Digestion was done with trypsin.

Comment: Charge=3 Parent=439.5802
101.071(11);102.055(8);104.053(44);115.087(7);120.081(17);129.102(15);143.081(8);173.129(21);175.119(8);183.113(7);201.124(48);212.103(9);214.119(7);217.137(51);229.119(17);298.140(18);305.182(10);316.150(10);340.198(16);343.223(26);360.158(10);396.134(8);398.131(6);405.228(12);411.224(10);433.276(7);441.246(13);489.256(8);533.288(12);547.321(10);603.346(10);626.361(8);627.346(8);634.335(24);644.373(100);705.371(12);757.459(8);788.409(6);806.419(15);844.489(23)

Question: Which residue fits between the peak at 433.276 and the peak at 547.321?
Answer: Taking the difference yields 114.045, in agreement with asparagine (N), residue mass 114.043.

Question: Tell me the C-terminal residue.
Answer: Lysine, written K.

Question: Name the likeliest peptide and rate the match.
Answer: MLDISIPNKTGK [confident, 99%]

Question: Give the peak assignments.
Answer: y3 +TGK 305.182; y4 +K 433.276; y5 +N 547.321; y6 +P 644.373; y7 +I 757.459; y8 +S 844.489; b3 +MLD 360.158; y1-H2O 129.102; y6-H2O 626.361; y6-NH3 627.346; a2 217.137; internal-IS-CO 173.129; internal-IS-H2O 183.113; internal-IS 201.124; internal-PN 212.103; internal-LD 229.119; internal-DIS-H2O 298.140; internal-DIS 316.150; internal-PNK 340.198; internal-PNKT 441.246; imm M 104.053

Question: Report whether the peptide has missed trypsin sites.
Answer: 1, namely after K9.

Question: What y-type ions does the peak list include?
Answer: y3, y4, y5, y6, y7 and y8.

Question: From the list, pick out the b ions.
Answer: b3.

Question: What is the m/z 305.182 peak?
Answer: The ion observed at m/z 305.182 is y3. It represents the last 3 residues (TGK), charge 1+.